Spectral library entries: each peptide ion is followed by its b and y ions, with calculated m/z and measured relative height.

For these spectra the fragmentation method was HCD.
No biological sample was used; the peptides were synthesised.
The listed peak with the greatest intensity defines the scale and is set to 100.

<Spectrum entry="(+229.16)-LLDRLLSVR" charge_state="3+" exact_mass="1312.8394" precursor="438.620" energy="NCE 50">
<ions>
<peak mz="175.12" rel="100" ann="y1+"/>
<peak mz="274.19" rel="11" ann="y2+"/>
<peak mz="343.25" rel="74" ann="b1+"/>
<peak mz="361.22" rel="29" ann="y3+"/>
<peak mz="364.24" rel="31" ann="b4++"/>
<peak mz="372.25" rel="5" ann="y6++"/>
<peak mz="420.78" rel="2" ann="b5++"/>
<peak mz="456.34" rel="25" ann="b2+"/>
<peak mz="474.30" rel="27" ann="y4+"/>
<peak mz="486.30" rel="1" ann="y8++"/>
<peak mz="570.37" rel="12" ann="b8++"/>
<peak mz="571.37" rel="47" ann="b3+"/>
<peak mz="587.39" rel="16" ann="y5+"/>
<peak mz="727.47" rel="3" ann="b4+"/>
<peak mz="840.55" rel="2" ann="b5+"/>
</ions>
</Spectrum>

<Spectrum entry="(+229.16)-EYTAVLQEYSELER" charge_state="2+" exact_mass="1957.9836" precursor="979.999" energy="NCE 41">
<ions>
<peak mz="175.12" rel="84" ann="y1+"/>
<peak mz="304.16" rel="11" ann="y2+"/>
<peak mz="359.21" rel="98" ann="b1+"/>
<peak mz="417.25" rel="27" ann="y3+"/>
<peak mz="522.28" rel="42" ann="b2+"/>
<peak mz="546.29" rel="8" ann="y4+"/>
<peak mz="623.32" rel="57" ann="b3+"/>
<peak mz="633.32" rel="9" ann="y5+"/>
<peak mz="694.36" rel="100" ann="b4+"/>
<peak mz="793.43" rel="86" ann="b5+"/>
<peak mz="796.38" rel="31" ann="y6+"/>
<peak mz="906.51" rel="31" ann="b6+"/>
<peak mz="925.43" rel="7" ann="y7+"/>
<peak mz="1034.57" rel="12" ann="b7+"/>
<peak mz="1053.48" rel="9" ann="y8+"/>
<peak mz="1163.61" rel="8" ann="b8+"/>
<peak mz="1166.57" rel="16" ann="y9+"/>
<peak mz="1265.64" rel="9" ann="y10+"/>
<peak mz="1336.67" rel="11" ann="y11+"/>
<peak mz="1437.72" rel="8" ann="y12+"/>
<peak mz="1600.79" rel="7" ann="y13+"/>
</ions>
</Spectrum>

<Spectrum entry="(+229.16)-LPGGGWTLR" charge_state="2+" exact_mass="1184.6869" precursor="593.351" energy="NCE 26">
<ions>
<peak mz="175.12" rel="14" ann="y1+"/>
<peak mz="288.20" rel="1" ann="y2+"/>
<peak mz="343.25" rel="91" ann="b1+"/>
<peak mz="422.23" rel="5" ann="y8++"/>
<peak mz="440.31" rel="1" ann="b2+"/>
<peak mz="611.37" rel="3" ann="b5+"/>
<peak mz="746.39" rel="2" ann="y7+"/>
<peak mz="797.45" rel="5" ann="b6+"/>
<peak mz="843.45" rel="100" ann="y8+"/>
<peak mz="898.50" rel="7" ann="b7+"/>
<peak mz="1011.58" rel="8" ann="b8+"/>
</ions>
</Spectrum>

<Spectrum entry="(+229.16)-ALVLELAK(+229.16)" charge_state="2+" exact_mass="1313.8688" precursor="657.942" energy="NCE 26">
<ions>
<peak mz="301.21" rel="57" ann="b1+"/>
<peak mz="376.28" rel="50" ann="y1+"/>
<peak mz="414.29" rel="63" ann="b2+"/>
<peak mz="447.31" rel="44" ann="y2+"/>
<peak mz="513.36" rel="100" ann="b3+"/>
<peak mz="560.40" rel="62" ann="y3+"/>
<peak mz="626.44" rel="57" ann="b4+"/>
<peak mz="689.44" rel="62" ann="y4+"/>
<peak mz="755.49" rel="72" ann="b5+"/>
<peak mz="802.52" rel="98" ann="y5+"/>
<peak mz="868.57" rel="53" ann="b6+"/>
<peak mz="901.59" rel="60" ann="y6+"/>
<peak mz="939.61" rel="34" ann="b7+"/>
<peak mz="1014.68" rel="49" ann="y7+"/>
</ions>
</Spectrum>

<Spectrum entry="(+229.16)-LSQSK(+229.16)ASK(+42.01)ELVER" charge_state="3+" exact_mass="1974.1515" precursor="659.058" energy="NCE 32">
<ions>
<peak mz="175.12" rel="100" ann="y1+"/>
<peak mz="304.16" rel="6" ann="y2+"/>
<peak mz="343.25" rel="19" ann="b1+"/>
<peak mz="403.23" rel="4" ann="y3+"/>
<peak mz="430.29" rel="5" ann="b2+"/>
<peak mz="501.82" rel="16" ann="b5++"/>
<peak mz="516.31" rel="17" ann="y4+"/>
<peak mz="537.34" rel="17" ann="b6++"/>
<peak mz="558.34" rel="5" ann="b3+"/>
<peak mz="580.86" rel="10" ann="b7++"/>
<peak mz="645.38" rel="22" ann="b4+"/>
<peak mz="665.90" rel="26" ann="y9++"/>
<peak mz="709.41" rel="8" ann="y10++"/>
<peak mz="730.43" rel="55" ann="b9++"/>
<peak mz="773.44" rel="9" ann="y11++"/>
<peak mz="786.97" rel="33" ann="b10++"/>
<peak mz="815.46" rel="6" ann="y6+"/>
<peak mz="816.96" rel="29" ann="y12++"/>
<peak mz="836.51" rel="21" ann="b11++"/>
<peak mz="901.03" rel="47" ann="b12++"/>
<peak mz="973.53" rel="4" ann="y8+"/>
</ions>
</Spectrum>

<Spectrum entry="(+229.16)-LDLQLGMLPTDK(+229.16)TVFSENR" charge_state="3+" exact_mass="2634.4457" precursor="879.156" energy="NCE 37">
<ions>
<peak mz="175.12" rel="23" ann="y1+"/>
<peak mz="289.16" rel="46" ann="y2+"/>
<peak mz="343.25" rel="31" ann="b1+"/>
<peak mz="418.20" rel="4" ann="y3+"/>
<peak mz="458.28" rel="88" ann="b2+"/>
<peak mz="505.24" rel="15" ann="y4+"/>
<peak mz="571.37" rel="31" ann="b3+"/>
<peak mz="605.34" rel="100" ann="y8++"/>
<peak mz="652.30" rel="12" ann="y5+"/>
<peak mz="662.86" rel="4" ann="y9++"/>
<peak mz="699.42" rel="69" ann="b4+"/>
<peak mz="751.37" rel="12" ann="y6+"/>
<peak mz="761.91" rel="50" ann="y11++"/>
<peak mz="812.51" rel="19" ann="b5+"/>
<peak mz="818.45" rel="15" ann="y12++"/>
<peak mz="869.53" rel="54" ann="b6+"/>
<peak mz="912.48" rel="19" ann="y14++"/>
<peak mz="969.02" rel="4" ann="y15++"/>
<peak mz="1000.57" rel="42" ann="b7+"/>
<peak mz="1089.59" rel="12" ann="y17++"/>
<peak mz="1113.65" rel="19" ann="b8+"/>
<peak mz="1174.15" rel="4" ann="b17++"/>
<peak mz="1209.68" rel="8" ann="y8+"/>
<peak mz="1210.71" rel="8" ann="b9+"/>
<peak mz="1231.17" rel="12" ann="b18++"/>
<peak mz="1425.75" rel="4" ann="y10+"/>
<peak mz="1426.78" rel="8" ann="b11+"/>
<peak mz="1522.81" rel="15" ann="y11+"/>
</ions>
</Spectrum>

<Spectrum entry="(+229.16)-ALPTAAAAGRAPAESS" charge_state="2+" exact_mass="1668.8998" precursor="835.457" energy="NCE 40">
<ions>
<peak mz="193.08" rel="1" ann="y2+"/>
<peak mz="301.21" rel="100" ann="b1+"/>
<peak mz="414.29" rel="43" ann="b2+"/>
<peak mz="490.21" rel="7" ann="y5+"/>
<peak mz="555.34" rel="6" ann="b10++"/>
<peak mz="561.25" rel="2" ann="y6+"/>
<peak mz="612.39" rel="4" ann="b4+"/>
<peak mz="683.43" rel="6" ann="b5+"/>
<peak mz="717.35" rel="1" ann="y7+"/>
<peak mz="739.42" rel="4" ann="b14++"/>
<peak mz="754.47" rel="6" ann="b6+"/>
<peak mz="774.37" rel="2" ann="y8+"/>
<peak mz="825.50" rel="5" ann="b7+"/>
<peak mz="845.41" rel="3" ann="y9+"/>
<peak mz="896.54" rel="2" ann="b8+"/>
<peak mz="916.45" rel="3" ann="y10+"/>
<peak mz="953.56" rel="1" ann="b9+"/>
<peak mz="987.49" rel="4" ann="y11+"/>
<peak mz="1058.52" rel="4" ann="y12+"/>
<peak mz="1159.57" rel="3" ann="y13+"/>
<peak mz="1256.62" rel="19" ann="y14+"/>
<peak mz="1369.71" rel="3" ann="y15+"/>
</ions>
</Spectrum>

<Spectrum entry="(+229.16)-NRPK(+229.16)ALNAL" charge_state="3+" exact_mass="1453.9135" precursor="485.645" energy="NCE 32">
<ions>
<peak mz="132.10" rel="100" ann="y1+"/>
<peak mz="203.14" rel="83" ann="y2+"/>
<peak mz="250.66" rel="97" ann="b2++"/>
<peak mz="317.18" rel="17" ann="y3+"/>
<peak mz="344.21" rel="20" ann="b1+"/>
<peak mz="430.27" rel="3" ann="y4+"/>
<peak mz="477.82" rel="14" ann="b4++"/>
<peak mz="500.31" rel="17" ann="b2+"/>
<peak mz="513.33" rel="17" ann="b5++"/>
<peak mz="556.36" rel="26" ann="y8++"/>
<peak mz="569.88" rel="37" ann="b6++"/>
<peak mz="597.37" rel="11" ann="b3+"/>
<peak mz="626.90" rel="100" ann="b7++"/>
<peak mz="662.42" rel="54" ann="b8++"/>
</ions>
</Spectrum>

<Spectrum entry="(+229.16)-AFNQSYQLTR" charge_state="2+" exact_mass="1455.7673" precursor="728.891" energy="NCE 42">
<ions>
<peak mz="175.12" rel="100" ann="y1+"/>
<peak mz="276.17" rel="19" ann="y2+"/>
<peak mz="301.21" rel="89" ann="b1+"/>
<peak mz="389.25" rel="12" ann="y3+"/>
<peak mz="448.28" rel="38" ann="b2+"/>
<peak mz="517.31" rel="9" ann="y4+"/>
<peak mz="562.32" rel="32" ann="b3+"/>
<peak mz="680.37" rel="7" ann="y5+"/>
<peak mz="690.38" rel="27" ann="b4+"/>
<peak mz="767.40" rel="7" ann="y6+"/>
<peak mz="777.41" rel="33" ann="b5+"/>
<peak mz="895.46" rel="7" ann="y7+"/>
<peak mz="940.47" rel="10" ann="b6+"/>
<peak mz="1009.51" rel="6" ann="y8+"/>
<peak mz="1068.53" rel="7" ann="b7+"/>
<peak mz="1156.57" rel="7" ann="y9+"/>
</ions>
</Spectrum>

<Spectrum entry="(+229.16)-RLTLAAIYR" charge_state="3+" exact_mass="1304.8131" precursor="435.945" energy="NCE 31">
<ions>
<peak mz="175.12" rel="68" ann="y1+"/>
<peak mz="193.64" rel="24" ann="b1++"/>
<peak mz="226.14" rel="3" ann="y3++"/>
<peak mz="250.18" rel="4" ann="b2++"/>
<peak mz="261.66" rel="3" ann="y4++"/>
<peak mz="297.17" rel="3" ann="y5++"/>
<peak mz="300.71" rel="16" ann="b3++"/>
<peak mz="338.18" rel="28" ann="y2+"/>
<peak mz="357.25" rel="11" ann="b4++"/>
<peak mz="386.27" rel="3" ann="b1+"/>
<peak mz="392.77" rel="31" ann="b5++"/>
<peak mz="428.28" rel="97" ann="b6++"/>
<peak mz="451.27" rel="40" ann="y3+"/>
<peak mz="484.83" rel="77" ann="b7++"/>
<peak mz="522.30" rel="82" ann="y4+"/>
<peak mz="566.36" rel="26" ann="b8++"/>
<peak mz="593.34" rel="100" ann="y5+"/>
<peak mz="600.40" rel="3" ann="b3+"/>
<peak mz="706.42" rel="24" ann="y6+"/>
<peak mz="713.49" rel="4" ann="b4+"/>
<peak mz="784.52" rel="7" ann="b5+"/>
<peak mz="807.47" rel="14" ann="y7+"/>
<peak mz="855.56" rel="43" ann="b6+"/>
<peak mz="920.56" rel="9" ann="y8+"/>
<peak mz="968.65" rel="15" ann="b7+"/>
</ions>
</Spectrum>

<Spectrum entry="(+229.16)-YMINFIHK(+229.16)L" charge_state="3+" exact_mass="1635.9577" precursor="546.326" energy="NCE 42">
<ions>
<peak mz="313.71" rel="19" ann="y3++"/>
<peak mz="370.26" rel="1" ann="y4++"/>
<peak mz="393.23" rel="38" ann="b1+"/>
<peak mz="489.36" rel="72" ann="y2+"/>
<peak mz="524.27" rel="77" ann="b2+"/>
<peak mz="626.42" rel="57" ann="y3+"/>
<peak mz="637.36" rel="52" ann="b3+"/>
<peak mz="739.50" rel="8" ann="y4+"/>
<peak mz="751.40" rel="100" ann="b4+"/>
<peak mz="886.57" rel="2" ann="y5+"/>
<peak mz="898.47" rel="25" ann="b5+"/>
<peak mz="1000.61" rel="2" ann="y6+"/>
<peak mz="1011.55" rel="5" ann="b6+"/>
</ions>
</Spectrum>

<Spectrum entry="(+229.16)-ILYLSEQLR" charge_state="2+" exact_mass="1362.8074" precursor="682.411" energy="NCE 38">
<ions>
<peak mz="175.12" rel="79" ann="y1+"/>
<peak mz="288.20" rel="9" ann="y2+"/>
<peak mz="343.25" rel="100" ann="b1+"/>
<peak mz="416.26" rel="37" ann="y3+"/>
<peak mz="456.34" rel="53" ann="b2+"/>
<peak mz="545.30" rel="4" ann="y4+"/>
<peak mz="619.40" rel="41" ann="b3+"/>
<peak mz="632.34" rel="15" ann="y5+"/>
<peak mz="732.49" rel="30" ann="b4+"/>
<peak mz="745.42" rel="15" ann="y6+"/>
<peak mz="819.52" rel="17" ann="b5+"/>
<peak mz="908.48" rel="26" ann="y7+"/>
<peak mz="948.56" rel="16" ann="b6+"/>
<peak mz="1021.57" rel="46" ann="y8+"/>
<peak mz="1076.62" rel="13" ann="b7+"/>
<peak mz="1189.70" rel="6" ann="b8+"/>
</ions>
</Spectrum>